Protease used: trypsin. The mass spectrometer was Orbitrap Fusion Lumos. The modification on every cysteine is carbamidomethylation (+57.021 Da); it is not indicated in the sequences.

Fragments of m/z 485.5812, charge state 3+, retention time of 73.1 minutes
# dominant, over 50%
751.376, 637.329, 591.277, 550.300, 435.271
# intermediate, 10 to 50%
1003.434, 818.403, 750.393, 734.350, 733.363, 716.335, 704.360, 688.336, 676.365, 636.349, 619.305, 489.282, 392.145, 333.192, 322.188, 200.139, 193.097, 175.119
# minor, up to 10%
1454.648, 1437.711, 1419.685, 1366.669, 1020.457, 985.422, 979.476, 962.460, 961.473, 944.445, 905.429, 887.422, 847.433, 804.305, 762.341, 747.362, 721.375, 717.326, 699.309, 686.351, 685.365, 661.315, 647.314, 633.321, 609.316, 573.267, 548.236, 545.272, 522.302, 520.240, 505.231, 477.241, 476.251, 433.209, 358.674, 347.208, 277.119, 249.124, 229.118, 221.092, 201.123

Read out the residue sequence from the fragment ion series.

Precursor m/z 485.5812 at 3+ works out to 1453.722 Da neutral mass.

From a start of water plus a proton (19.018), the y ions read from the C-terminal end:
y1 175.119: +156.101 = R
y2 322.188: +147.069 = F
y3 435.271: +113.083 = L/I
y4 550.300: +115.029 = D
y5 637.329: +87.029 = S
y6 751.376: +114.047 = N
y8 979.476: +228.100 = possibly D + L/I, or E + V, or M + P, or N + N
What is left from the last y ion to MH+: 475.25 = a stretch of undetermined residues

b series, N-terminal residue first, counted from a proton (1.007):
b2 200.139: +199.132 = possibly A + K
b3 347.208: +147.069 = F
b4 476.251: +129.043 = E
b5 591.277: +115.026 = D
b6 704.360: +113.083 = L/I
b7 818.403: +114.043 = N
b8 905.429: +87.026 = S
b9 1020.457: +115.028 = D
Beyond the last b ion, up to the whole peptide (MH+, less water): 416.26 = a stretch of undetermined residues

These singly charged ions give only part of the sequence: [199.132]FEDLNSDLFR. Any L could be I.

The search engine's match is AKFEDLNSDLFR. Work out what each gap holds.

- AK: calculated 199.132, observed 199.132
The peptide's calculated mass is 1453.720 Da.

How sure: very strong, 99%
Ions assigned:
- 637.329: y5
- 435.271: y3
- 591.277: b5
- 550.300: y4
- 751.376: y6
- 322.188: y2
- 734.350: y6-NH3
- 704.360: b6
- 733.363: y6-H2O
- 1003.434: b9-NH3
- 676.365: a6
- 392.145: internal-FED
- 818.403: b7
- 175.119: y1
- 200.139: b2
- 619.305: y10-H2O++
- 476.251: b4
- 962.460: y8-NH3
- 686.351: b6-H2O
- 573.267: b5-H2O
- 277.119: internal-FE
- 201.123: internal-DL-CO
- 249.124: internal-FE-CO
- 1020.457: b9
- 520.240: internal-KFED
- 505.231: internal-FEDL
- 905.429: b8
- 961.473: y8-H2O
- 847.433: y7-NH3
- 979.476: y8
- 229.118: internal-DL
- 347.208: b3
- 887.422: b8-H2O
- 1366.669: y11-NH3